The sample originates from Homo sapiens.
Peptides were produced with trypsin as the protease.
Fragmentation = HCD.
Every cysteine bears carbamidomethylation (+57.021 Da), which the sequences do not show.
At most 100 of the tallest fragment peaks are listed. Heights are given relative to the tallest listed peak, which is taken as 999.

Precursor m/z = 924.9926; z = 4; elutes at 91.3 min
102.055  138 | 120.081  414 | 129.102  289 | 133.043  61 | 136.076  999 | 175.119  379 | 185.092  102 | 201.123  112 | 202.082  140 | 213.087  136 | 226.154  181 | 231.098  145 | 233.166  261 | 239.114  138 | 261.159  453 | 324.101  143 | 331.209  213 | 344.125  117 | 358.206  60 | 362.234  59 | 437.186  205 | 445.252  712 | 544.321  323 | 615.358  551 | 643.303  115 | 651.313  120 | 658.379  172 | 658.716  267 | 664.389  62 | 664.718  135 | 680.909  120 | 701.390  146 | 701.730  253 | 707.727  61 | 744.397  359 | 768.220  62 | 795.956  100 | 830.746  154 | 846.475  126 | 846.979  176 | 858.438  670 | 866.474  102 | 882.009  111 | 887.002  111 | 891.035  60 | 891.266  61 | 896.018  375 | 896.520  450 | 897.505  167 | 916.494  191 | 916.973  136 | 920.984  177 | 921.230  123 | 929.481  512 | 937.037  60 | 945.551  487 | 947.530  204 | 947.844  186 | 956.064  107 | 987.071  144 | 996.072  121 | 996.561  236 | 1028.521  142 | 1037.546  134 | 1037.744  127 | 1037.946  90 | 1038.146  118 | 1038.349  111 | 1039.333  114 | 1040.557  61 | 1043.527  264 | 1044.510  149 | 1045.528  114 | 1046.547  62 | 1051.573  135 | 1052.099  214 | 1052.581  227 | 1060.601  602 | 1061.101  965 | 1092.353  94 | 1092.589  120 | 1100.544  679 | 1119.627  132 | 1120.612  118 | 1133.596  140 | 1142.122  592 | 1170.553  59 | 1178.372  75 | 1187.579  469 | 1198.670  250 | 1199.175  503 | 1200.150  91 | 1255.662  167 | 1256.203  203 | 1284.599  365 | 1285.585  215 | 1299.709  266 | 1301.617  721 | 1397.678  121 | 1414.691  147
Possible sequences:
  KPPPSKEELLKLTETVVTEYLNSGNANEAVNGVR [confident]
Modifications: none | Formula: C161H266N44O55 | Error: +1.2 ppm | Cleavages seen: 22 of 33 | Protein: Eukaryotic translation initiation factor 4 gamma 2 (EIF4G2, P78344) | Location: 536-569 | Organism: Homo sapiens | Neutral mass: 3695.941 Da
Peaks accounted for:
* 102.055 = imm E
* 136.076 = imm Y
* 175.119 = y1
* 185.092 = PS internal
* 201.123 = TV internal
* 202.082 = NS internal
* 213.087 = TE-H2O internal
* 226.154 = b2
* 231.098 = TE internal
* 331.209 = y3
* 445.252 = y4
* 544.321 = y5
* 615.358 = y6
* 651.313 = y13^2
* 664.389 = b18^3
* 664.718 = b18^3 13C
* 680.909 = b12^2
* 744.397 = y7
* 795.956 = b14^2
* 846.475 = b15^2
* 846.979 = b15^2 13C
* 858.438 = y8
* 866.474 = b23^3
* 887.002 = b16-H2O^2
* 896.018 = b16^2
* 896.520 = b16^2 13C
* 929.481 = y9
* 937.037 = b17-NH3^2
* 945.551 = b17^2
* 987.071 = b18-H2O^2
* 996.072 = b18^2
* 1043.527 = y10
* 1045.528 = y20-NH3^2
* 1051.573 = b19-H2O^2
* 1052.099 = b19-NH3^2
* 1060.601 = b19^2
* 1061.101 = b19^2 13C
* 1100.544 = y11
* 1119.627 = b10
* 1133.596 = b20-NH3^2
* 1142.122 = b20^2
* 1170.553 = y12-NH3
* 1187.579 = y12
* 1198.670 = b21^2
* 1199.175 = b21^2 13C
* 1284.599 = y13-NH3
* 1301.617 = y13
* 1397.678 = y14-NH3
* 1414.691 = y14